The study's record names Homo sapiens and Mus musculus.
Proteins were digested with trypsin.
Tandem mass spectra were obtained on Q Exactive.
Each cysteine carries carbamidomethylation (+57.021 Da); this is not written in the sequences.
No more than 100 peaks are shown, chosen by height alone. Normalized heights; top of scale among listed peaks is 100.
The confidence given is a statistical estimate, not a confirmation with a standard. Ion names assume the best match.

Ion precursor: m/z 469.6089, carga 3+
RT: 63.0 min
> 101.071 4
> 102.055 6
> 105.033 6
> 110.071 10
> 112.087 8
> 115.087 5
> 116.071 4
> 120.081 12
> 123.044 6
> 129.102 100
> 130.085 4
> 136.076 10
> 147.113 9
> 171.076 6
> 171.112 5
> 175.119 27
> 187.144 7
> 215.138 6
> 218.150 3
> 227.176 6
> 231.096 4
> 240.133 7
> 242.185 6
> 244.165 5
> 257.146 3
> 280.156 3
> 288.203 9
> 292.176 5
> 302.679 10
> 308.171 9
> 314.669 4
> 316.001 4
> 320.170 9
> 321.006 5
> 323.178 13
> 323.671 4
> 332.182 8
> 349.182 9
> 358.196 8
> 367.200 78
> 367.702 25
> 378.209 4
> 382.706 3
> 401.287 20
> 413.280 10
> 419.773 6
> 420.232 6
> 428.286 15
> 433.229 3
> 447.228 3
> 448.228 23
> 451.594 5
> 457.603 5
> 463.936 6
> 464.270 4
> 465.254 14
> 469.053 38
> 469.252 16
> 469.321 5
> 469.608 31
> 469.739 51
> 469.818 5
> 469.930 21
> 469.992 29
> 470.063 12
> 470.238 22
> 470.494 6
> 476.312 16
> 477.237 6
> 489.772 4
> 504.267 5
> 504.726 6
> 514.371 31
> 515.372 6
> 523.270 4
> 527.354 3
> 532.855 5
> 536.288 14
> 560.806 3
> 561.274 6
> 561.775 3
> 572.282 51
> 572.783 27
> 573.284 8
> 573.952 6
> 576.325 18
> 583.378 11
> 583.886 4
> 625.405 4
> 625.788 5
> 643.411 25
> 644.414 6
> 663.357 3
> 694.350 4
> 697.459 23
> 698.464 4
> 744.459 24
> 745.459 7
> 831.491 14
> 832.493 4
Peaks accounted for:
- 101.071: Imm-Q
- 102.055: Imm-E
- 112.087: Imm-R-NH3
- 136.076: Imm-Y
- 175.119: y1
- 280.156: b4-NH3++
- 288.203: y2
- 292.176: a2
- 320.170: b2
- 323.178: b5-H2O++
- 323.671: b5-NH3++
- 332.182: b5++
- 382.706: b6++
- 401.287: y3
- 420.232: a3
- 447.228: b7++
- 448.228: b3
- 463.936: parent-NH3+++
- 464.270: parent-NH3+++ isotope
- 469.608: parent+++
- 514.371: y4
- 515.372: y4 isotope
- 576.325: b4
- 625.405: y5-H2O
- 643.411: y5
- 644.414: y5 isotope
- 663.357: b5
- 744.459: y6
- 745.459: y6 isotope
- 831.491: y7
- 832.493: y7 isotope
Putative peptide: RYQKSTELLIR (99%)
Molecular formula: C62H107N19O18; Intensity explained: 29%; Bond coverage: 9 of 10